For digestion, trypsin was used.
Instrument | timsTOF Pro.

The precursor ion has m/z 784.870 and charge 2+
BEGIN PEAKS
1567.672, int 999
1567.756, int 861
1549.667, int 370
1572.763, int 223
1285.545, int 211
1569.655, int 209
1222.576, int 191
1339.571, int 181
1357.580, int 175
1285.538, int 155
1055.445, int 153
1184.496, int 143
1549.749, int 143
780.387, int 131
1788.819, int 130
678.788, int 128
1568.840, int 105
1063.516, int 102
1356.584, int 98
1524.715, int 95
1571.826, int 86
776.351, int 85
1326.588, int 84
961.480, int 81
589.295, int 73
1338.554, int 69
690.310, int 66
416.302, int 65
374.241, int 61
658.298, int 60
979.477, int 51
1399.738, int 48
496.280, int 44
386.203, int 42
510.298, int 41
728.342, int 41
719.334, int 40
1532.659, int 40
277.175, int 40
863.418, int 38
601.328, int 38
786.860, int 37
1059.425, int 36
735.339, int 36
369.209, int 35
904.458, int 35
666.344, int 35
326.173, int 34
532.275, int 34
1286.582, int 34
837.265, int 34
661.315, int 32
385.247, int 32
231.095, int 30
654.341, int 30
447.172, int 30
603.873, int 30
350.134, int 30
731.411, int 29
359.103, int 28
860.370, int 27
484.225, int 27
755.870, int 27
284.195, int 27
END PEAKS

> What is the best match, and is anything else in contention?
  VIATEC(+57.02)DNYENLK (0.99)

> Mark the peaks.
374.241 → y3
666.344 → y5
780.387 → y6
1055.445 → y8
1184.496 → y9
1285.538 → y10
1356.584 → y11
678.788 → y11^2
735.339 → y12^2
284.195 → b3
385.247 → b4
1338.554 → y11-H2O
1339.571 → y11-NH3
496.280 → b5-H2O
776.351 → precursor-NH3^2

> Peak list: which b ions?
b3 and b4.

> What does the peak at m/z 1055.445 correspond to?
Peak m/z 1055.445 -> y8: the last 8 residues (CDNYENLK), charge 1+.

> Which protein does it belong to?
Chondroitin AC lyase (EDS130_LOCUS35338, A0A815K673, Adineta ricciae), residues 382 to 394 (not unique: other genes encoding it, 1).